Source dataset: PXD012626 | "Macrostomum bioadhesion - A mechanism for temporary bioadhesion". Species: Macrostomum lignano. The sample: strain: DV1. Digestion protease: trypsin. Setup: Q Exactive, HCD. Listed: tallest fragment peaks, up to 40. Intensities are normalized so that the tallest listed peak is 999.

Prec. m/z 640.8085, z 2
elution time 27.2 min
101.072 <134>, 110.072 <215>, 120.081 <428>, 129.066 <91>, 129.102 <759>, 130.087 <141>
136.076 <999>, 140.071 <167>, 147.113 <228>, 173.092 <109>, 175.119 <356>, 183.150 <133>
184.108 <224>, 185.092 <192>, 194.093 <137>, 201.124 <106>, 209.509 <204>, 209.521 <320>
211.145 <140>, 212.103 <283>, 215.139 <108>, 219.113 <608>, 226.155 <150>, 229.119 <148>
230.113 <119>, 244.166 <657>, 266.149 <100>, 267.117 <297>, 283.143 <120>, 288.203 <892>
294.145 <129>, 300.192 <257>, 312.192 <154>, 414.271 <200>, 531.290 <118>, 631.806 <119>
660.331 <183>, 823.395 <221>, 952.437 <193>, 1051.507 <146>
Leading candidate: QTVEYEQDLR
Confidence: 99%
Modifications: none
Elemental formula: C54H85N15O21
Intensity explained: 37%
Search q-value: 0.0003
Stretches of unproven order: Q1-T2, Q7-D8
Fragment ions:
  136.076 imm(Y)
  288.203 y(2)
  175.119 y(1)
  212.103 b(2)-H2O
  823.395 y(6)
  952.437 y(7)
  660.331 y(5)
  1051.507 y(8)
  101.072 a(1)
  230.113 b(2)
  631.806 p-H2O++
  531.290 y(4)